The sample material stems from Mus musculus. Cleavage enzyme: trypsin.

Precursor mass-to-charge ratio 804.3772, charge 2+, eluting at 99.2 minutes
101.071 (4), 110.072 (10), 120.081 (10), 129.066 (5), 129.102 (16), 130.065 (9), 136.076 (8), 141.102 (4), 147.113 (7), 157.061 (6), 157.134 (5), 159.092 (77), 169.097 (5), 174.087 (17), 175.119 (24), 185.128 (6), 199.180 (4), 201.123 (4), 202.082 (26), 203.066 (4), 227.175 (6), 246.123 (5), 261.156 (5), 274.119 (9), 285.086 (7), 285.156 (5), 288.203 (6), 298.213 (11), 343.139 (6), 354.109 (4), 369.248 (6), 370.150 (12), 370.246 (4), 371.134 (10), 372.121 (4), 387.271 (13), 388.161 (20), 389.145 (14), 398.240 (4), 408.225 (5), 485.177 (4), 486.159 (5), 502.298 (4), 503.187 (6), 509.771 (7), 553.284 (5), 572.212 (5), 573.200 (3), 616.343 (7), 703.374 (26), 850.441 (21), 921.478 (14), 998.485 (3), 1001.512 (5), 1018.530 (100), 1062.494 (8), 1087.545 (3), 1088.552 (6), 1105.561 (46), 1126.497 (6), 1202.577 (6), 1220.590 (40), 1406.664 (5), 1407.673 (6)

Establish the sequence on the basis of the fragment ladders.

The precursor m/z of 804.3772 at charge 2+ translates to a neutral mass of 1606.740 Da.

y ions, from the C-terminus, starting at water plus a proton (19.018):
y1 175.119: +156.101 = R
y2 288.203: +113.084 = L/I
y3 387.271: +99.068 = V
y4 502.298: +115.027 = D
y5 616.343: +114.045 = N
y6 703.374: +87.031 = S
y7 850.441: +147.067 = F
y8 921.478: +71.037 = A
y9 1018.530: +97.052 = P
y10 1105.561: +87.031 = S
y11 1220.590: +115.029 = D
y12 1406.664: +186.074 = W
MH+ - last y ion: 201.08 = a gap, perhaps N + S

b series read N-terminus first; origin at a proton (1.007):
b2 202.082: +201.075 = a gap, perhaps N + S
b3 388.161: +186.079 = W
b4 503.187: +115.026 = D

These singly charged ions give only part of the sequence: [gap 201.075]WDSPAFSNDVLR. I and L are not distinguished.

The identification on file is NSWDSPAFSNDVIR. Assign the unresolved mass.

NS weighs 201.075, for the gap of 201.075.
The peptide's calculated mass is 1606.738 Da.

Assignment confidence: very strong
Ion assignments: 120.081: imm. F, 141.102: internal PA-CO, 159.092: imm. W, 169.097: internal PA, 174.087: a2+, 175.119: y1+, 202.082: b2+, 203.066: internal DS, 246.123: internal SW-CO, 274.119: internal SW, 288.203: y2+, 370.150: b3-H2O+, 370.246: y3-NH3+, 371.134: b3-NH3+, 387.271: y3+, 388.161: b3+, 389.145: internal SWD, 485.177: b4-H2O+, 486.159: b4-NH3+, 502.298: y4+, 503.187: b4+, 509.771: y9++, 553.284: y10++, 572.212: b5-H2O+, 616.343: y5+, 703.374: y6+, 850.441: y7+, 921.478: y8+, 1001.512: y9-NH3+, 1018.530: y9+, 1087.545: y10-H2O+, 1105.561: y10+, 1202.577: y11-H2O+, 1220.590: y11+, 1406.664: y12+, 1407.673: y12+ 13C